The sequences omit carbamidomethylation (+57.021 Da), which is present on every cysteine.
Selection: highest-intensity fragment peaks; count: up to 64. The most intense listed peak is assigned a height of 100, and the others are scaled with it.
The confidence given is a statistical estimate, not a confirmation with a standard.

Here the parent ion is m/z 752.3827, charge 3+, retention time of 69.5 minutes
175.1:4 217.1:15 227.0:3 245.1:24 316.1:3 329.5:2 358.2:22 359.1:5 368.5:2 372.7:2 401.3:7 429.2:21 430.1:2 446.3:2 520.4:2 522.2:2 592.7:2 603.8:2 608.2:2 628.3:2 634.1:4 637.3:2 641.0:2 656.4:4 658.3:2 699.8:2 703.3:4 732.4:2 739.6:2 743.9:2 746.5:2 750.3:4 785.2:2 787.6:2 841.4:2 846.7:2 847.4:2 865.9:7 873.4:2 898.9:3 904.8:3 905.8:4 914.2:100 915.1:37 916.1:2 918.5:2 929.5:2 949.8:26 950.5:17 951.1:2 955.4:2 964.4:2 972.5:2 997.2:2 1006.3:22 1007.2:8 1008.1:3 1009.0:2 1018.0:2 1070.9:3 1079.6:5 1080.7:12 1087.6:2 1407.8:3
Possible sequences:
  PFLAPETTSPGDRVETPVGER 99%
Formula: C98H155N27O34; Cleavages seen: 9 of 20; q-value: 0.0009; From protein: Pleckstrin homology domain-containing family O member 2 (PLEKHO2, Q8TD55); Stretches of unproven order: P5-T7, T8-S9, P10-V14, T16-E20
What each peak is:
175.1 4 y1
217.1 15 a2
227.0 3 b2-H2O
245.1 24 b2
316.1 3 ?
329.5 2 ?
358.2 22 b3
359.1 5 b3 isotope
368.5 2 ?
372.7 2 ?
401.3 7 ?
429.2 21 b4
430.1 2 b4 isotope
446.3 2 ?
520.4 2 ?
522.2 2 ?
592.7 2 ?
603.8 2 ?
608.2 2 ?
628.3 2 ?
634.1 4 ?
637.3 2 ?
641.0 2 ?
656.4 4 y12(2+)
658.3 2 y6
699.8 2 ?
703.3 4 ?
732.4 2 ?
739.6 2 ?
743.9 2 ?
746.5 2 precursor-H2O(3+)
750.3 4 y14(2+)
785.2 2 ?
787.6 2 y7
841.4 2 ?
846.7 2 ?
847.4 2 ?
865.9 7 ?
873.4 2 ?
898.9 3 ?
904.8 3 ?
905.8 4 ?
914.2 100 y17(2+)
915.1 37 ?
916.1 2 ?
918.5 2 ?
929.5 2 ?
949.8 26 y18(2+)
950.5 17 ?
951.1 2 ?
955.4 2 ?
964.4 2 ?
972.5 2 ?
997.2 2 ?
1006.3 22 y19(2+)
1007.2 8 ?
1008.1 3 ?
1009.0 2 ?
1018.0 2 ?
1070.9 3 ?
1079.6 5 y20(2+)
1080.7 12 b11-H2O
1087.6 2 ?
1407.8 3 ?

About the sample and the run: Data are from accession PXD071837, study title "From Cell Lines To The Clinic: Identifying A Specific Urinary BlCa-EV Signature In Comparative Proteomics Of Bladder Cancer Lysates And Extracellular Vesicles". Sample origin: Homo sapiens. Digestion protease: trypsin. Peptides were fragmented with HCD and the spectra were recorded on Orbitrap Eclipse. Fragment tolerance: 0.5 m/z.